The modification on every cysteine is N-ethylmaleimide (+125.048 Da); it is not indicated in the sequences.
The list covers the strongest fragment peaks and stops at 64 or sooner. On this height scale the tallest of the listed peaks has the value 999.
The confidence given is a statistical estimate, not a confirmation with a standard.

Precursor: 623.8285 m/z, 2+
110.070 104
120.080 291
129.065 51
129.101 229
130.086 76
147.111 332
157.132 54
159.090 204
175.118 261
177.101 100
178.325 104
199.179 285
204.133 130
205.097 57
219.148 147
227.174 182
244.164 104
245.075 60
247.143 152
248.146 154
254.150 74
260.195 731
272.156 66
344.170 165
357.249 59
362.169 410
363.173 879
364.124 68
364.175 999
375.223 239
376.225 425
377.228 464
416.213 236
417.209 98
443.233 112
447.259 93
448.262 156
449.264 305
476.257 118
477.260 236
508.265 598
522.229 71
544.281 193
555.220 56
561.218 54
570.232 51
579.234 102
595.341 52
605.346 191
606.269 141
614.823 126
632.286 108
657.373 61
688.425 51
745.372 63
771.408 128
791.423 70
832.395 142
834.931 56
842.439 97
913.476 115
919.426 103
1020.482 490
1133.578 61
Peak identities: y1 +K = 147.111 | y2 +G = 204.133 | y4 +PN(+0.98) = 416.213 | y6 +SE = 632.286 | y7 +L = 745.372 | y8 +S = 832.395 | y9 +S = 919.426 | y10 +T = 1020.482 | y11 +L = 1133.578 | b2 +LL = 227.174 | y1-H2O = 129.101 | y1-NH3 = 130.086 | a2 = 199.179 | precursor-H2O²⁺ = 614.823
First choice: LLTSSLSEPN(+0.98)GK
Chance of being right: 98%
Chemical formula: C53H91N13O21
Calculated mass: 1245.6452 Da
Precursor mass error: -2.2 ppm
Bonds covered: 9 of 11
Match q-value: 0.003
Stretches of unproven order: S7-E8, P9-N10

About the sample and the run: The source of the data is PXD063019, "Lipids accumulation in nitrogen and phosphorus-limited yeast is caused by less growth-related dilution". Organisms in this study: Yarrowia lipolytica and Rhodotorula toruloides. Sample conditions: strain: IFO0880; material: cells; method: label-free data-dependent acquisition, Orbitrap Fusion Lumos. Digestion enzyme: trypsin. These are HCD spectra.